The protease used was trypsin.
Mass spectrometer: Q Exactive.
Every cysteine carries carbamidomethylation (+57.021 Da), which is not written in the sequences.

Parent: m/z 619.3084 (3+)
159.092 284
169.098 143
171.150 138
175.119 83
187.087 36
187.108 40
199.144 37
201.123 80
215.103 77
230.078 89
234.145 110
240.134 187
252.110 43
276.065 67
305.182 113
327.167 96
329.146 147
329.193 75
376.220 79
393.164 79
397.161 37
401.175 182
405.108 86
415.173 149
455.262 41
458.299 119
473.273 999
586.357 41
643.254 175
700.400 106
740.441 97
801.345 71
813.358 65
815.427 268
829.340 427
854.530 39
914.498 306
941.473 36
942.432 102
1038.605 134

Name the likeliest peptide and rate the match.
NYHNNWIVDNIPAASK
ID confidence: 0.99
Runners-up: none in contention

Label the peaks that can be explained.
159.092 imm(W), 169.098 int. PA, 187.108 int. VD-CO, 215.103 int. VD, 230.078 int. DN, 234.145 y2, 240.134 int. PAA, 252.110 int. HN, 305.182 y3, 327.167 int. PAAS, 329.146 int. VDN, 376.220 y4, 397.161 b3-H2O, 415.173 b3, 455.262 y5-H2O, 473.273 y5, 586.357 y6, 643.254 b5, 700.400 y7, 801.345 a6, 815.427 y8, 829.340 b6, 914.498 y9, 942.432 b7

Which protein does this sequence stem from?
Transmembrane 9 superfamily member (THAPSDRAFT_24735, B8CBW0, Thalassiosira pseudonana), residues 122 to 137.

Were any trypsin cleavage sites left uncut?
Zero.